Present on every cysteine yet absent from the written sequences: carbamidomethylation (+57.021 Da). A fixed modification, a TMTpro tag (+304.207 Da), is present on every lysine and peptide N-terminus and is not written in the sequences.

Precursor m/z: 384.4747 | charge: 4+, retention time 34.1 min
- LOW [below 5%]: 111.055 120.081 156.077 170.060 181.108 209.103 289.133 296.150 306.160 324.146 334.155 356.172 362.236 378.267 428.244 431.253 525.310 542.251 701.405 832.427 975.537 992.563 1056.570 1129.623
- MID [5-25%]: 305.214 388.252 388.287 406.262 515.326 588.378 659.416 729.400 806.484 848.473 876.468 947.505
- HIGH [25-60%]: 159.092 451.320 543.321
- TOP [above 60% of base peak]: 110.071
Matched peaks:
- 451.320: y1 +K
- 588.378: y2 +H
- 659.416: y3 +A
- 806.484: y4 +F
- 992.563: y5 +W
- 1129.623: y6 +H
- 406.262: b1 +T
- 543.321: b2 +H
- 729.400: b3 +W
- 876.468: b4 +F
- 947.505: b5 +A
- 975.537: y5-NH3
- 525.310: b2-H2O
- 378.267: a1
- 515.326: a2
- 701.405: a3
- 848.473: a4
- 181.108: int(AH-CO)
- 209.103: int(AH)
- 296.150: int(HW-CO)
- 306.160: int(WF-CO)
- 324.146: int(HW)
- 334.155: int(WF)
- 356.172: int(FAH)
- 542.251: int(HWFA)
- 110.071: H immonium
- 120.081: F immonium
- 159.092: W immonium
- 305.214: tag ion
Ranked matches: {"THWFAHK": "99%"}
Formula: C61[13C]14H109N15[15N]4O15
Calculated monoisotopic mass: 1533.8702 Da
Cleavages seen: 6 of 6
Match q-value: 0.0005
Protein match: Ankyrin repeat and MYND domain containing 2 (Ankmy2, A0ABK0LW01)
Position in protein: 412-418
Protein's organism: Rattus norvegicus
Observed mass: 1533.870 Da

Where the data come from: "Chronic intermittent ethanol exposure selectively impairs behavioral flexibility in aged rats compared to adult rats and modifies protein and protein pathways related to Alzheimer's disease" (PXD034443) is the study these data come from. Taxon: Rattus norvegicus. Sample conditions: material: hippocampus; time: aged (70 weeks old at start); tmt mix: ethanol gavage and water gavage rats; fraction: 19. Proteolytic enzyme: trypsin. Mass spectrometer: Q Exactive HF.